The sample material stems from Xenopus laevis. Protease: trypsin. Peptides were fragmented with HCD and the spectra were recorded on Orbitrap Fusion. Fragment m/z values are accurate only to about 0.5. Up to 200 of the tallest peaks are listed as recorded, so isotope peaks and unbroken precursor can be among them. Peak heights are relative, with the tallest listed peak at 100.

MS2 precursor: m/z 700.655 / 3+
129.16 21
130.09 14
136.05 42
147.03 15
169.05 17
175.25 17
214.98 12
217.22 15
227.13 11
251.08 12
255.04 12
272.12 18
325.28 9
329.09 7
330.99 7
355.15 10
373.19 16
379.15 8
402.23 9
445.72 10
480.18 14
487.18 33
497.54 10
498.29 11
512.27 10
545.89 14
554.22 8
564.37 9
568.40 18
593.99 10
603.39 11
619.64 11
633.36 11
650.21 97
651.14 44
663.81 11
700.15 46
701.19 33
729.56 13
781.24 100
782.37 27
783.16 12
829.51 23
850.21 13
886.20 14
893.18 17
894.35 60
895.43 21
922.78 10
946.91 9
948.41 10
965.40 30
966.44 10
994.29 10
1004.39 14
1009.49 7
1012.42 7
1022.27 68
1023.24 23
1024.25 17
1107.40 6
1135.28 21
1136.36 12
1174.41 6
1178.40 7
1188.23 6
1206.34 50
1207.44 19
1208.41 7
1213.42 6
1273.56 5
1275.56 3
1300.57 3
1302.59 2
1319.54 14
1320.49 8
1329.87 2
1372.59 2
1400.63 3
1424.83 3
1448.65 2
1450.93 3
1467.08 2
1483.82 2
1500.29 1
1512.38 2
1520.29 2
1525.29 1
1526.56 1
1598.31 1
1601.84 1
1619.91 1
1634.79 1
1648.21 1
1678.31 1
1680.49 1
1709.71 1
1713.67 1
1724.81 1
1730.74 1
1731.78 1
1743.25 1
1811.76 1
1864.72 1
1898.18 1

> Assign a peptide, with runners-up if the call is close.
YDEHGSFGELALMYNTPR
Confidence: 0.99

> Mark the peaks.
272.12 = y2, 373.19 = y3, 487.18 = y4, 650.21 = y5, 781.24 = y6, 894.35 = y7, 965.40 = y8, 893.18 = b8, 1022.27 = b9, 1135.28 = b10, 568.40 = b10++, 1206.34 = b11, 1319.54 = b12, 255.04 = y2-NH3, 355.15 = y3-H2O, 948.41 = y8-NH3, 251.08 = a2, 1107.40 = a10, 1178.40 = a11, 136.05 = Imm-Y, 651.14 = y5 isotope, 782.37 = y6 isotope, 895.43 = y7 isotope, 966.44 = y8 isotope, 1023.24 = b9 isotope, 1136.36 = b10 isotope, 1320.49 = b12 isotope

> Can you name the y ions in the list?
y2, y3, y4, y5, y6, y7 and y8.